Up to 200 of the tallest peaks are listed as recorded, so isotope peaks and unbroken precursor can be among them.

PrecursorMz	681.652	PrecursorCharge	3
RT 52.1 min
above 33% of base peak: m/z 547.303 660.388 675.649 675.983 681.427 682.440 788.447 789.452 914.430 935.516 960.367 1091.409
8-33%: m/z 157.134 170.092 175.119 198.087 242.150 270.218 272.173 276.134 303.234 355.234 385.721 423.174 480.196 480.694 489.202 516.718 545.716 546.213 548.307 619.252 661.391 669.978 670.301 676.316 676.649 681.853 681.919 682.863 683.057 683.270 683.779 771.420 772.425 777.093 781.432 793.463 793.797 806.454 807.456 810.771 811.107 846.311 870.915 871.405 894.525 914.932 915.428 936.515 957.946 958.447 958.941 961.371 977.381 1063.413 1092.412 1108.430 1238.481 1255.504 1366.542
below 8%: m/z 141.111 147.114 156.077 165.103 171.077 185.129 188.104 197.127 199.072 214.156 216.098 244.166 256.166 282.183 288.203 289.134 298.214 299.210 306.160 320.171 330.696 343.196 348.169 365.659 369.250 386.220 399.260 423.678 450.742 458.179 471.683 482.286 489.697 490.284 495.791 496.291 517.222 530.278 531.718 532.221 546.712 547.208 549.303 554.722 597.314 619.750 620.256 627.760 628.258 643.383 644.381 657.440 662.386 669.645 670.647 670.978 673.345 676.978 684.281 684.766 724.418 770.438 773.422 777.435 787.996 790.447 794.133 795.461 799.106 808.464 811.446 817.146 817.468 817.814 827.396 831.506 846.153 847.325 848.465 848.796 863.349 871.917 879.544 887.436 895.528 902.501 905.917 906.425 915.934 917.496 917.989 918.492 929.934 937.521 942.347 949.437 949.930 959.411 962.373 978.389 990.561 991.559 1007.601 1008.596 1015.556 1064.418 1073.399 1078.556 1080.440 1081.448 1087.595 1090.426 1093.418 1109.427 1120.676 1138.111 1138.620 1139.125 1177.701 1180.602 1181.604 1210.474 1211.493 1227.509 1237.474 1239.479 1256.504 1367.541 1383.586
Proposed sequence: QSSSSRDDNMFQIGK[Propionyl]MR
Posterior probability: 90%
Formula: C82H135N27O30S2
Theoretical neutral mass: 2041.9310 Da
Share of listed intensity explained: 61%
Cleavages seen: 13 of 16
Protein match: Activated RNA polymerase II transcriptional coactivator p15 (SUB1, P53999)
Position in protein: 54-70
Order taken from the database: S5-D8
Annotation:
  175.12 y1
  188.10 a2
  198.09 b2-H2O
  199.07 b2-NH3
  214.16 QI-CO internal
  216.10 b2
  242.15 QI internal
  276.13 FQ internal
  289.13 y2-NH3
  306.16 y2
  330.70 y5 2+
  355.23 IGK[Propionyl] internal
  365.66 b7-H2O 2+
  423.17 b8-H2O 2+
  423.68 b8-H2O 2+ isotope
  480.20 b9-H2O 2+
  480.69 b9-H2O 2+ isotope
  489.20 b9 2+
  490.28 y3
  530.28 y4-NH3
  545.72 b10-H2O 2+
  546.21 b10-H2O 2+ isotope
  546.71 b10-H2O 2+ 2nd isotope
  547.30 y4
  548.31 y4 isotope
  554.72 b10 2+
  619.25 b11-H2O 2+
  619.75 b11-H2O 2+ isotope
  620.26 b11-H2O 2+ 2nd isotope
  628.26 b11 2+
  660.39 y5
  661.39 y5 isotope
  675.65 p-H2O 3+
  675.98 p-H2O 3+ isotope
  676.32 p-H2O 3+ 2nd isotope
  676.65 p-H2O 3+ 3rd isotope
  771.42 y6-NH3
  772.43 y6-NH3 isotope
  773.42 y6-NH3 2nd isotope
  788.45 y6
  789.45 y6 isotope
  827.40 y13 2+
  863.35 b8
  870.92 y14 2+
  905.92 y15-NH3 2+
  906.43 y15-NH3 2+ isotope
  914.43 y15 2+
  914.93 y15 2+ isotope
  915.43 y15 2+ 2nd isotope
  915.93 y15 2+ 3rd isotope
  918.49 y7-NH3
  935.52 y7
  936.52 y7 isotope
  937.52 y7 2nd isotope
  949.44 y16-NH3 2+
  957.95 y16 2+
  958.45 y16 2+ isotope
  958.94 y16 2+ 2nd isotope
  960.37 b9-NH3
  961.37 b9-NH3 isotope
  962.37 b9-NH3 2nd isotope
  1080.44 a10
  1081.45 a10 isotope
  1090.43 b10-H2O
  1091.41 b10-NH3
  1092.41 b10-NH3 isotope
  1093.42 b10-NH3 2nd isotope
  1108.43 b10
  1109.43 b10 isotope
  1180.60 y9
  1181.60 y9 isotope
  1227.51 a11
  1238.48 b11-NH3
  1239.48 b11-NH3 isotope
  1255.50 b11
  1256.50 b11 isotope
  1366.54 b12-NH3
  1367.54 b12-NH3 isotope

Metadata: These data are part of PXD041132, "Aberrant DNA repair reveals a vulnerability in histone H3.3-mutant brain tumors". The sample under study is from Homo sapiens. The peptides come from proteins digested with trypsin. Measured on Q Exactive HF (HCD).